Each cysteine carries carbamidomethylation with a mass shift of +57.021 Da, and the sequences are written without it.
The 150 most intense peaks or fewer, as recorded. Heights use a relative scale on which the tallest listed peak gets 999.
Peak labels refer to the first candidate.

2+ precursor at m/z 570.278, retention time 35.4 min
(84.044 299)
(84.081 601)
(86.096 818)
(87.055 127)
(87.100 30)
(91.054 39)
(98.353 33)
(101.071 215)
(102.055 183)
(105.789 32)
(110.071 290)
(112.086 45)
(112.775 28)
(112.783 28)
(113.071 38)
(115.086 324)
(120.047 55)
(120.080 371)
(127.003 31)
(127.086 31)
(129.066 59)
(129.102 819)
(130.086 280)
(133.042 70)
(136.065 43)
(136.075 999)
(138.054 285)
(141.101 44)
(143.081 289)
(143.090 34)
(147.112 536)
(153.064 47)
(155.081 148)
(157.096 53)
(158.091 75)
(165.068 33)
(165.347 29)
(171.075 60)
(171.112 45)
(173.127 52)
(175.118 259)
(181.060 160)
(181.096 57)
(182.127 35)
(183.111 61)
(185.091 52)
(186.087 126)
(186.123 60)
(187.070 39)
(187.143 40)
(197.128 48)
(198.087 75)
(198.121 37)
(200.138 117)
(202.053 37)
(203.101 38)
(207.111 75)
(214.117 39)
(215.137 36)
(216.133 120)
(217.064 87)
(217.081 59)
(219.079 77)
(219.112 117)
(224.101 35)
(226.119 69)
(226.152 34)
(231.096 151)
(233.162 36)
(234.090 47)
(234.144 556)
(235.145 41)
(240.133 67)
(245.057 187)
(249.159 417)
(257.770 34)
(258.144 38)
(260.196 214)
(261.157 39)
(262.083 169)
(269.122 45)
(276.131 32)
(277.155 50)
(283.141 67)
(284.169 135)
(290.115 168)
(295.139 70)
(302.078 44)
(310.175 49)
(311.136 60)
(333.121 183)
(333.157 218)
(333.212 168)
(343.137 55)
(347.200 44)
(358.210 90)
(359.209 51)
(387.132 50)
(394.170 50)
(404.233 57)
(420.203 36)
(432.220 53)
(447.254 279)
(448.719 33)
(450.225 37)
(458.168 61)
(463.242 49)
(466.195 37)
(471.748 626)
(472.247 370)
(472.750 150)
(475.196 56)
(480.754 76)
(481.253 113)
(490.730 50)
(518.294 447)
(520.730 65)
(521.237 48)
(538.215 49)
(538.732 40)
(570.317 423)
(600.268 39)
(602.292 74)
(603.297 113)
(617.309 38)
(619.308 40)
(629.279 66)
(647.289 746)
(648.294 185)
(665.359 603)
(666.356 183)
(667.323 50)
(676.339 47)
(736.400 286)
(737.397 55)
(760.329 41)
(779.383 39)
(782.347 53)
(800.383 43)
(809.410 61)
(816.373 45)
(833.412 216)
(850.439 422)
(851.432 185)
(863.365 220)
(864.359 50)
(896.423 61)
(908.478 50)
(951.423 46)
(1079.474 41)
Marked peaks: 147.112 y1, 234.144 y2, 333.212 y3, 447.254 y4, 518.294 y5, 665.359 y6, 736.400 y7, 850.439 y8, 143.081 b2, 290.115 b3, 475.196 b5, 129.102 y1-H2O, 130.086 y1-NH3, 216.133 y2-H2O, 833.412 y8-NH3, 490.730 y9-NH3(2+), 226.119 b3-CH4SO, 387.132 b4-NH3, 458.168 b5-NH3, 115.086 a2, 333.121 AM[Oxidation]N internal, 333.157 NAF internal, 432.220 FANV internal, 84.081 immonium K-NH3, 87.055 immonium N, 120.080 immonium F, 235.145 y2 13C, 666.356 y6 13C, 737.397 y7 13C
Proposed peptides: {"AAM[Oxidation]NAFANVSK": "99%"}
Mods: oxidation on M3 | Molecular formula: C48H78N14O16S | Share of listed intensity explained: 37% | Bond coverage: 9 of 10 | Protein's organism: Mytilus edulis | Observed mass: 1138.541 Da

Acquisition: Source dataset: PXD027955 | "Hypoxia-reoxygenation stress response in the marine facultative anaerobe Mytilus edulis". In terms of species, the sample is from Mytilus edulis. Conditions of this sample: material: digestive gland mitochondria; extract: phosphoprotein enrichment; treatment: hypoxia-reoxygenation (10 min anoxia, 15 min reoxygenation). Proteins were cut into peptides with trypsin. MS instrument: Q Exactive.